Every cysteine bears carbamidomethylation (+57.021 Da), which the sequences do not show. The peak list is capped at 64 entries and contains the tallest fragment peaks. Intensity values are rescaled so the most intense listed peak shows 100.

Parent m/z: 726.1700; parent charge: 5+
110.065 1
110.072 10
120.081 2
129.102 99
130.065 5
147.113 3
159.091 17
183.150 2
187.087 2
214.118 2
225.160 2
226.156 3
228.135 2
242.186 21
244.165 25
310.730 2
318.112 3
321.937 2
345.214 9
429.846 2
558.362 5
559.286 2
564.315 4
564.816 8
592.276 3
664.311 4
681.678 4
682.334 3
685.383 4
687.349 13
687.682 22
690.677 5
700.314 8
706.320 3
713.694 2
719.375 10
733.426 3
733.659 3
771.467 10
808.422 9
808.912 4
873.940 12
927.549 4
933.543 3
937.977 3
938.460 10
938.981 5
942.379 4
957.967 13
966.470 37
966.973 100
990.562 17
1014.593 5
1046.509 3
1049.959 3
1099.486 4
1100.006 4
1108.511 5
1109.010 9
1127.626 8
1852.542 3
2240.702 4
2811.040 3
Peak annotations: 129.102 y1-H2O; 966.470 y17++; 244.165 y2; 687.682 y18+++ 13C; 990.562 y9; 957.967 y17-NH3++; 687.349 y18+++; 110.072 imm(H); 345.214 y3; 1127.626 y10; 564.315 y10++; 147.113 y1; 933.543 y8; 733.426 y6; 226.156 y2-H2O; 318.112 int GEM; 228.135 y4-H2O++; 120.081 imm(F)
Possible identities:
  [Carbamyl]-ADELALVDVLEDKLKGEMMDLQHGSLFLQTPK (highly likely, 90%)
Elemental formula: C159H260N40O52S2
Monoisotopic mass: 3625.8372 Da
Precursor mass error: -6.5 ppm
Intensity explained: 46%
Bonds covered: 9 of 31
Observed mass: 3625.814 Da
Order not shown by the fragments: A1-L14, G16-Q22, S25-L26, F27-Q29

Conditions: The material is from Homo sapiens. The experiment used HCD for fragmentation.